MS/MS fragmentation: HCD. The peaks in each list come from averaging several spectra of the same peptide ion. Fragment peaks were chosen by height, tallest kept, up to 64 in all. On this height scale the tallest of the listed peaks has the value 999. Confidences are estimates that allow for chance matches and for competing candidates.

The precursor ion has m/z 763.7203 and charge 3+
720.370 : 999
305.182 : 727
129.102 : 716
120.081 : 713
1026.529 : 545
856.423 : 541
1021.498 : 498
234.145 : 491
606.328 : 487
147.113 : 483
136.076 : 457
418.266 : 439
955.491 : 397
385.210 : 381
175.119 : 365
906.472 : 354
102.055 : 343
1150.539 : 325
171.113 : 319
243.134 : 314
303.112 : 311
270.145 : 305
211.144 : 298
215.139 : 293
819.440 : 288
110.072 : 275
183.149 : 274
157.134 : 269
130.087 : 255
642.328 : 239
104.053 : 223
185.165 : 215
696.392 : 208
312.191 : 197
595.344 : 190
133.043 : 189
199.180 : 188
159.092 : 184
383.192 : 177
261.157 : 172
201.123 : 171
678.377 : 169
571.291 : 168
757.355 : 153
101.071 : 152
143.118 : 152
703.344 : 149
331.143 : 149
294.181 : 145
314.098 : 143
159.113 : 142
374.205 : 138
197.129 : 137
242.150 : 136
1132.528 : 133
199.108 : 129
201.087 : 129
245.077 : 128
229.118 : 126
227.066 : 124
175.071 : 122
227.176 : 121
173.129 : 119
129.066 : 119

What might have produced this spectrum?
LGVDPLTC[Carbamidomethyl]VALEDSVNGMIASK - almost certain, 99%

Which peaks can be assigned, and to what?
147.113: y1; 234.145: y2; 305.182: y3; 418.266: y4; 606.328: y6; 720.370: y7; 819.440: y8; 906.472: y9; 1021.498: y10; 1150.539: y11; 171.113: b2; 385.210: b4; 595.344: b6; 696.392: b7; 856.423: b8; 955.491: b9; 1026.529: b10; 129.102: y1-18; 130.087: y1-17; 201.123: y4-17^2; 703.344: y7-17; 1132.528: y11-18; 678.377: b7-18; 143.118: a2; 183.149: int. PL-28; 197.129: int. LT-18; 211.144: int. PL; 215.139: int. LT; 227.066: int. ED-18; 243.134: int. LE; 245.077: int. ED; 294.181: int. PLT-18; 303.112: int. NGM; 312.191: int. PLT; 331.143: int. C[Carbamidomethyl]VA; 571.291: int. PLTC[Carbamidomethyl]V; 642.328: int. PLTC[Carbamidomethyl]VA; 102.055: imm(E); 104.053: imm(M); 133.043: imm(C(cam))

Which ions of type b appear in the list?
b2, b4, b6, b7, b8, b9 and b10.

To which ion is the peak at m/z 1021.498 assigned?
The peak at m/z 1021.498 comes from y10, that is, the last 10 residues (DSVNGMIASK), charge 1+.

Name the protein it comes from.
Hexitol phosphatase B (hxpB, P77247), residues 161 to 182.